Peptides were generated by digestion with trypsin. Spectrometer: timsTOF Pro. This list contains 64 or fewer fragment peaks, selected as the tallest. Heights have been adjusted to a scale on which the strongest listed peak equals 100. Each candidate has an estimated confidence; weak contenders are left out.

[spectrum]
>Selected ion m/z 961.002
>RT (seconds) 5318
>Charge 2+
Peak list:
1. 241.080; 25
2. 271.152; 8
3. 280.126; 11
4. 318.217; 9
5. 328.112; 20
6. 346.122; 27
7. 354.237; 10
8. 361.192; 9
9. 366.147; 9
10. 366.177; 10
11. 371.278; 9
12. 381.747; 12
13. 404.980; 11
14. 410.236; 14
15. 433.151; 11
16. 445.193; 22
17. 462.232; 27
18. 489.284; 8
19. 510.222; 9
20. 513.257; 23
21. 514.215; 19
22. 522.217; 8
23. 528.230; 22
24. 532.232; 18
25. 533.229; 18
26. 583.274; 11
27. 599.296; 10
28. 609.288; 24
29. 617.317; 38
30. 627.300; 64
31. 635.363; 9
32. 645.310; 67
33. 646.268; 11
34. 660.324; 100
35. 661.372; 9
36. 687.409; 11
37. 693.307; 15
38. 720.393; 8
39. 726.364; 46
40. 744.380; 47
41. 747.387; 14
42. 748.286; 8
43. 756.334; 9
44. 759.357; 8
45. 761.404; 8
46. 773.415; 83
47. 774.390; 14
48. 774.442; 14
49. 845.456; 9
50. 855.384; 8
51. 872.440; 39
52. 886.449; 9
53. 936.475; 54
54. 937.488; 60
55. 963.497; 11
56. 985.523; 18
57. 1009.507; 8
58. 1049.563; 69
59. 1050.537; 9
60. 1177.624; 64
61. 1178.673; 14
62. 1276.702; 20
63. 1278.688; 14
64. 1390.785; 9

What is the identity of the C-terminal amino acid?
That is arginine (R).

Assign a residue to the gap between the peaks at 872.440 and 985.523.
The step is 113.083; leucine or isoleucine (L/I) has residue mass 113.084 and matches it.

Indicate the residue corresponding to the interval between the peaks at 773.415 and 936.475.
A residue mass of 163.063, that of tyrosine (Y), matches the observed gap of 163.060.

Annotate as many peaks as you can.
b(3)-H2O+ (328.112), b(3)+ (346.122), b(4)+ (445.193), y(4)+ (462.232), b(5)-H2O+ (514.215), b(5)+ (532.232), a(6)+ (617.317), b(6)-H2O+ (627.300), b(6)+ (645.310), y(6)+ (660.324), b(7)-H2O+ (726.364), b(7)+ (744.380), y(7)+ (773.415), b(8)+ (872.440), y(8)+ (936.475), b(9)+ (985.523), y(9)+ (1049.563), y(10)+ (1177.624), y(11)+ (1276.702)

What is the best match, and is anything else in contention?
SEEVSLVQLYLPTESAR (almost certain)